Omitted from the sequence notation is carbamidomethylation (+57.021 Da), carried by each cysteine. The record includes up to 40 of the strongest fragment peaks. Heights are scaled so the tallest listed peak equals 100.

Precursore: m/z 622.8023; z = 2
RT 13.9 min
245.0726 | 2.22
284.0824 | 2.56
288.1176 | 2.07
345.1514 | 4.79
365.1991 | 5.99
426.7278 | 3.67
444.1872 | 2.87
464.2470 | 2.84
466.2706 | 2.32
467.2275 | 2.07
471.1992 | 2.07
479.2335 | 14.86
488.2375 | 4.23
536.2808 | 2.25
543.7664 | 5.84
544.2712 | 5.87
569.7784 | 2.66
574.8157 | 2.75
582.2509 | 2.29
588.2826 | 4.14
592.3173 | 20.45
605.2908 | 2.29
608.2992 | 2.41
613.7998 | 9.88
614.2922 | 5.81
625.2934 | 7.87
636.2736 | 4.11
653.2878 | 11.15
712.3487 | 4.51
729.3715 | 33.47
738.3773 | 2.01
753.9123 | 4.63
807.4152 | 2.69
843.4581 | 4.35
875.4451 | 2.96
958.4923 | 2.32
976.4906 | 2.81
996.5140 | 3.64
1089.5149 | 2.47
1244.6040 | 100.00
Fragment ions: y4 at 479.2335, y5 +L at 592.3173, y6 +H at 729.3715, y9++ +EDL at 543.7664, b3 +ASE at 288.1176, b6 +DLH at 653.2878, y6-NH3 at 712.3487, a6 at 625.2934, precursor-H2O++ at 613.7998, precursor-NH3++ at 614.2922, y9++ isotope at 544.2712
Interpretation: ASEDLHLGW(kyn)GR
ID confidence: 85%
Competing matches: none
PTMs: oxidation to kynurenine on W9
Explained intensity: 40%
Bond coverage: 5 of 10
Source protein: oligopeptidase A (Amuc_2167, B2UPU6)
Protein positions: 60-70
Organism: Akkermansia muciniphila
Measured neutral mass: 1243.590 Da
Residues the ladder does not order: A1-S2, D4-L5, G8-R11

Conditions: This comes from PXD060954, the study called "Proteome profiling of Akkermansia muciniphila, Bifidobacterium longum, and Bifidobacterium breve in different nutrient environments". Organism(s): Akkermansia muciniphila ATCC BAA-835. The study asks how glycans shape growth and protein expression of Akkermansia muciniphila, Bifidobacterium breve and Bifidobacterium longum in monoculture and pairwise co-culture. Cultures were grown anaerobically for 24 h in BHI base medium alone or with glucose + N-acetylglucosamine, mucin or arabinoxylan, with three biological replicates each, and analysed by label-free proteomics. Recorded for this sample: strain: ATCC BAA-835; treatment: monoculture; medium: BHI base medium; material: cell pellet; time: 24 h. The peptides result from digestion with trypsin. Instrument of acquisition: timsTOF Pro.